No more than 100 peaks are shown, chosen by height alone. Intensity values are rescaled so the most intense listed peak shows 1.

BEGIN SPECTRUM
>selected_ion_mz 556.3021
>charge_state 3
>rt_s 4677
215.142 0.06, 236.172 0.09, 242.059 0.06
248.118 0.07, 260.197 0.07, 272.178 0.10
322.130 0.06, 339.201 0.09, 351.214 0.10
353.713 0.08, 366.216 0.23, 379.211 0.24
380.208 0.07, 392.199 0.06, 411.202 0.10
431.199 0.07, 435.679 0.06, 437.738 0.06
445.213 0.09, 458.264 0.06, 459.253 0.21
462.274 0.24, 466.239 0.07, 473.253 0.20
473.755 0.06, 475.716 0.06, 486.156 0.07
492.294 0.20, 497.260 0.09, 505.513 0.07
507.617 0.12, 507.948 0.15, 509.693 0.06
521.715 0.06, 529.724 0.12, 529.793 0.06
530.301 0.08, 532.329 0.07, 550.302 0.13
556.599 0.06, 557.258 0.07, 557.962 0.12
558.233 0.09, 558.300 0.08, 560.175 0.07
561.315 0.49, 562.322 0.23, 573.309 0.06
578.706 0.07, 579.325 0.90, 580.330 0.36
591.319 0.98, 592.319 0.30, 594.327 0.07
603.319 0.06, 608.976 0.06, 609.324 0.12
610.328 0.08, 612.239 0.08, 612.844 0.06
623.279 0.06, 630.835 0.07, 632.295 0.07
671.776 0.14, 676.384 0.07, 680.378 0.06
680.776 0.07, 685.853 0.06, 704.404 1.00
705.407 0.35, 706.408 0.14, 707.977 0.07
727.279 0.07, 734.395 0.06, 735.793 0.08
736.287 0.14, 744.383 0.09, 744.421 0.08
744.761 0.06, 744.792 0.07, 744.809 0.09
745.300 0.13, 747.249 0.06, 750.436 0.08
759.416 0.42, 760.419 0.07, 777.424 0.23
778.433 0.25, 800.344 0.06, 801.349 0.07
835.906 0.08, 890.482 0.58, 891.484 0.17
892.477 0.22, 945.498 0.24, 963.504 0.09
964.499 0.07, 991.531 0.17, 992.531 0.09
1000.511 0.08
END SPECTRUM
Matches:
1. GAHILSPTWIEAMIK | 99%
Mods: none; Precursor error: -4.1 ppm; Cleavages seen: 9 of 14; Precursor neutral mass: 1665.884 Da
Identified fragments: b3-H2O (248.118); y2 (260.197); a4 (351.214); b4 (379.211); b8-H2O 2+ (380.208); internal-IEAM (445.213); y4 (462.274); b9-H2O 2+ (473.253); b9-H2O 2+ isotope (473.755); b5 (492.294); b10-H2O 2+ (529.793); precursor-H2O 3+ (550.302); b6-H2O (561.315); b6-H2O isotope (562.322); y5-H2O (573.309); b6 (579.325); b6 isotope (580.330); y5 (591.319); y5 isotope (592.319); b11 2+ (603.319); b7 (676.384); y6 (704.404); y6 isotope (705.407); y6 2nd isotope (706.408); b8-H2O (759.416); b8-H2O isotope (760.419); b8 (777.424); y7 (890.482); y7 isotope (891.484); b9-H2O (945.498); b9 (963.504); b9 isotope (964.499); y8 (991.531); y8 isotope (992.531)

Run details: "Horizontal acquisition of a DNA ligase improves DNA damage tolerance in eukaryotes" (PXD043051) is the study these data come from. The sample was taken from Adineta vaga. Experimental condition: material: whole animal soluble protein extract. Proteolysis was carried out with trypsin. These spectra were measured on timsTOF Pro.